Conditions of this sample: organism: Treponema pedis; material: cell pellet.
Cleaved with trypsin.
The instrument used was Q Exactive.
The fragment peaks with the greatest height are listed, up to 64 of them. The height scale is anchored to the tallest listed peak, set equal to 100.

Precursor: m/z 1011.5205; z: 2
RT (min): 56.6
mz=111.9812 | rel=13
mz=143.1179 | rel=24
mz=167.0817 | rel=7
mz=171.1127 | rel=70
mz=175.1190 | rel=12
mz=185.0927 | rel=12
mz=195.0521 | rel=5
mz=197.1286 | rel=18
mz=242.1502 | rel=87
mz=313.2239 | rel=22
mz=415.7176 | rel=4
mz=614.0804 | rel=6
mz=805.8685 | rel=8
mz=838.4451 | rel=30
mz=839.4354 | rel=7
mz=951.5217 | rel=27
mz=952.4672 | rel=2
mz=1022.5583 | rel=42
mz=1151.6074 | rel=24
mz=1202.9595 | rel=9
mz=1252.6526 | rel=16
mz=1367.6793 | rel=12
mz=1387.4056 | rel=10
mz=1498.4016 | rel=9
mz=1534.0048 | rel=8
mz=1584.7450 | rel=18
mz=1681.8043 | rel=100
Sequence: IGAVPSMNTEALSFNTTIR
Probability: 99%
Calculated mass: 2021.0252 Da
Explained intensity: 81%
Cleavages seen: 10 of 18
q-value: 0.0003
From protein: Branched-chain amino acid transport system II carrier protein (brnQ, S6A7V0)
Neutral mass: 2021.026 Da
Order taken from the database: I1-G2, S6-N8, S13-I18
Fragment ions:
* 1681.8043 = y15
* 242.1502 = b3
* 171.1127 = b2
* 1022.5583 = y9
* 838.4451 = y7
* 951.5217 = y8
* 1151.6074 = y10
* 143.1179 = a2
* 1584.7450 = y14
* 197.1286 = internal-VP
* 1252.6526 = y11
* 185.0927 = internal-PS
* 175.1190 = y1
* 167.0817 = internal-PS-H2O